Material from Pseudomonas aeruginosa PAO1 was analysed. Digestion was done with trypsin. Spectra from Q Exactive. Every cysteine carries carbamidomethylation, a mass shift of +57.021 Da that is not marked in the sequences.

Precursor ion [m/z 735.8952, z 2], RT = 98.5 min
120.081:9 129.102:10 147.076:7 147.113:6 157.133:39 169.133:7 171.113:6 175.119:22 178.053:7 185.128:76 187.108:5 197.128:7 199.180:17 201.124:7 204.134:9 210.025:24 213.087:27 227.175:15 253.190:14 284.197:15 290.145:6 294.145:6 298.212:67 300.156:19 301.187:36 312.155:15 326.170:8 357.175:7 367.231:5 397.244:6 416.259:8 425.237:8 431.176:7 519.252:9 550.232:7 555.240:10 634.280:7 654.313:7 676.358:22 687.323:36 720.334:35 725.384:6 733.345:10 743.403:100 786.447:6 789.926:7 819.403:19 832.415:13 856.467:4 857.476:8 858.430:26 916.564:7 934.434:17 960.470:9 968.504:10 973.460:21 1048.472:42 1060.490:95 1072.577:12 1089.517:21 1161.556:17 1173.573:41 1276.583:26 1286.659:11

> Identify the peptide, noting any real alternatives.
{"ALLLSDDPTEQLR": "99%"}

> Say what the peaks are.
a2 157.133
y1 175.119
b2 185.128
internal LL-CO 199.180
internal LS 201.124
internal DP 213.087
internal LL 227.175
b3 298.212
y3 416.259
internal LSDD 431.176
y6 743.403
y7 858.430
y8 973.460
y9 1060.490
y10 1173.573
y11 1286.659
Probably mixed in: VPDINDVGLMEDR [z=2] - b2 197.128, y2 290.145, b3 312.155, b4 425.237, y4 550.232, b6 654.313, y6 720.334, y7 819.403, y8 934.434, y9 1048.472, y10 1161.556, y11 1276.583